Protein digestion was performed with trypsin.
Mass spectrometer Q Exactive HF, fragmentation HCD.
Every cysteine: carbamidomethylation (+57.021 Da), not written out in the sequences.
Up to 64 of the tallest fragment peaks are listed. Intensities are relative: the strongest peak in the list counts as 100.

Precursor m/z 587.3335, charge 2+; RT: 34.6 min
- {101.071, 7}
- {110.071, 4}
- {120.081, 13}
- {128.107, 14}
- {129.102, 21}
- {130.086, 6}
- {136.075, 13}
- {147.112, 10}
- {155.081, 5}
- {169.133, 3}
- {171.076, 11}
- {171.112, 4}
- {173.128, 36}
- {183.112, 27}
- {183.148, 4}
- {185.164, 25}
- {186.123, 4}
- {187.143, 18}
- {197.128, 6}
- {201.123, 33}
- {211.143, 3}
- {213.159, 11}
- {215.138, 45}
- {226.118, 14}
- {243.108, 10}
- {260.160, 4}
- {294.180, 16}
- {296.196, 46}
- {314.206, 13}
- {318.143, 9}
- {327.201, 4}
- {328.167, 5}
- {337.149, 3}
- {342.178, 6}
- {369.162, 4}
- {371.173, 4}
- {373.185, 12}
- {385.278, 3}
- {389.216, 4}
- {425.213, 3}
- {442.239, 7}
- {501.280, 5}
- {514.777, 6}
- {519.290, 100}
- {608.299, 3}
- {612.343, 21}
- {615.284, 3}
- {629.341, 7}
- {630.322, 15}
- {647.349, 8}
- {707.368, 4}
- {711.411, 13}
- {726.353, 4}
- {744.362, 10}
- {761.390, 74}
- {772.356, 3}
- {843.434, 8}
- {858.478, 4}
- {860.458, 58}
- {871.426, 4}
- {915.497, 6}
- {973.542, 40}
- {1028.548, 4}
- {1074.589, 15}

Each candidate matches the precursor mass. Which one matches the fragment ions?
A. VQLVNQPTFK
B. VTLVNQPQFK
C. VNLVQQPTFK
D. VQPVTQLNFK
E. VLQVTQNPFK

Answer B: VTLVNQPQFK. b and y ions matched: 3 for A, 10 for B, 4 for C, 3 for D and 4 for E.

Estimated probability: 0.99
Matched peaks: 147.112 [y1], 294.180 [y2], 519.290 [y4], 647.349 [y5], 761.390 [y6], 860.458 [y7], 973.542 [y8], 1074.589 [y9], 201.123 [b2], 314.206 [b3], 129.102 [y1-H2O], 130.086 [y1-NH3], 501.280 [y4-H2O], 630.322 [y5-NH3], 744.362 [y6-NH3], 843.434 [y7-NH3], 183.112 [b2-H2O], 296.196 [b3-H2O], 173.128 [a2], 185.164 [internal LV-CO], 187.143 [internal TL-CO], 197.128 [internal TL-H2O], 213.159 [internal LV], 215.138 [internal TL], 226.118 [internal QP], 243.108 [internal NQ], 327.201 [internal LVN], 342.178 [internal VNQ], 373.185 [internal PQF], 101.071 [immonium Q], 120.081 [immonium F]